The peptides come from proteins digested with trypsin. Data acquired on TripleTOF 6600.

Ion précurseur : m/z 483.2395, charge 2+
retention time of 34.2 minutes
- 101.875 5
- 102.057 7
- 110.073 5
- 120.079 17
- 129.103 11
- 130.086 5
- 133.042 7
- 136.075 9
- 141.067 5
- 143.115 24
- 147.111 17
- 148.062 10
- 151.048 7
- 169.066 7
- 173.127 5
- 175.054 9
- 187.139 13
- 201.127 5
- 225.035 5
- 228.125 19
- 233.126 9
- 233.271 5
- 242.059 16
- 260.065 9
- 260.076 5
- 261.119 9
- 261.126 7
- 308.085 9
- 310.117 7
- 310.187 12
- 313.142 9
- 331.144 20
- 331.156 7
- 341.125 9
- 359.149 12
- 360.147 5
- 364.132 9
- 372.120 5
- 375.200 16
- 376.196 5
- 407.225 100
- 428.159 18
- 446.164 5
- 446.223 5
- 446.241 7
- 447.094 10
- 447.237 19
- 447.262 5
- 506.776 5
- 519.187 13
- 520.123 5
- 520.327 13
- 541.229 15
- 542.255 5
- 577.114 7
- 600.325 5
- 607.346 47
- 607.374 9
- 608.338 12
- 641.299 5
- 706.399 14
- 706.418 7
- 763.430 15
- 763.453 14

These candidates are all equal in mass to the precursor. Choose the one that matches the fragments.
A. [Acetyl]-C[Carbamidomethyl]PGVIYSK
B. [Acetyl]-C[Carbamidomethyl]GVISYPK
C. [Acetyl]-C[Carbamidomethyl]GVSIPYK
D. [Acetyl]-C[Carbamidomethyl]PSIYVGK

C

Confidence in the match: 90%
Identified fragments: y1+ +K = 147.11, y2+ +Y = 310.19, y3+ +P = 407.23, y4+ +I = 520.33, y5+ +S = 607.35, y6+ +V = 706.42, y7+ +G = 763.43, b2+ +[Acetyl]-C[Carbamidomethyl]G = 260.07, b3+ +V = 359.15, b4+ +S = 446.16, y1-H2O+ = 129.10, y1-NH3+ = 130.09, b2-H2O+ = 242.06, b3-H2O+ = 341.13, b4-H2O+ = 428.16, b5-H2O+ = 541.23, a1+ = 175.05, a3+ = 331.14, int. SI-CO = 173.13, int. SI = 201.13, int. PY-CO = 233.13, int. PY = 261.13, imm C(cam) = 133.04, imm Y = 136.08, b3+ M+1 = 360.15